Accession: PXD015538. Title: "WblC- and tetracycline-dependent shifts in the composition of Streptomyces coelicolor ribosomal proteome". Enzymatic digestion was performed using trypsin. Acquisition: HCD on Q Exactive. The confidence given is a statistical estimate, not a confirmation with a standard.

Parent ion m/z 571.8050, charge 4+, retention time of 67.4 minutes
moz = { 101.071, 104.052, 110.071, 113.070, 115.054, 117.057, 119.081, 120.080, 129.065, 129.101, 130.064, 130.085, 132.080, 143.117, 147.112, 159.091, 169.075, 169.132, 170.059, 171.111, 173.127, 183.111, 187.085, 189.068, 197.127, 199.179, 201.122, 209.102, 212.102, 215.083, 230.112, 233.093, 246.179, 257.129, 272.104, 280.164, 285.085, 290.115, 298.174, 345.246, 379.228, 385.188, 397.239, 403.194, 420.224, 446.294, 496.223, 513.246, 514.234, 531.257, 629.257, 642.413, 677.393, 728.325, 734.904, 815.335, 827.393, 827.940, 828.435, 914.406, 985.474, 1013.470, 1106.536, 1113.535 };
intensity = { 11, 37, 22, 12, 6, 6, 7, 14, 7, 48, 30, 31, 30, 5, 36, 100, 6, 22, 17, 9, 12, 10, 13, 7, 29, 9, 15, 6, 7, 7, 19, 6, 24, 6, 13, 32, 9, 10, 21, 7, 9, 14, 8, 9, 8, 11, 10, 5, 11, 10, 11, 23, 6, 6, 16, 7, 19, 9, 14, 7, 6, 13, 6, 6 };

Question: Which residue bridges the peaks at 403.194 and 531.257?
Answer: The gap comes to 128.063. The residue that fits is glutamine (Q), residue mass 128.059.

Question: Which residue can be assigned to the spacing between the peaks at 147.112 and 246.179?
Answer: Delta = 99.067; match: valine (V) (residue mass 99.068).

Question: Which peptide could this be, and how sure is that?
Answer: LGMTQVWDENNRVVPVTVVK (prob. 0.99)

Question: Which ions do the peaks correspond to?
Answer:
159.091 imm W
129.101 y1-H2O
104.052 imm M
147.112 y1
280.164 internal PVT-H2O
130.085 y1-NH3
246.179 y2
642.413 y6
298.174 internal PVT
734.904 y13(2+)
828.435 y14(2+) M+1
385.188 b4-H2O
272.104 internal GMT-H2O
173.127 y3(2+)
514.234 b5-NH3
446.294 y4
101.071 imm Q
290.115 internal GMT
531.257 b5
827.940 y14(2+)
403.194 b4
171.111 b2
397.239 internal VPVT
914.406 b8-NH3
345.246 y3
677.393 y12(2+)
513.246 b5-H2O
143.117 a2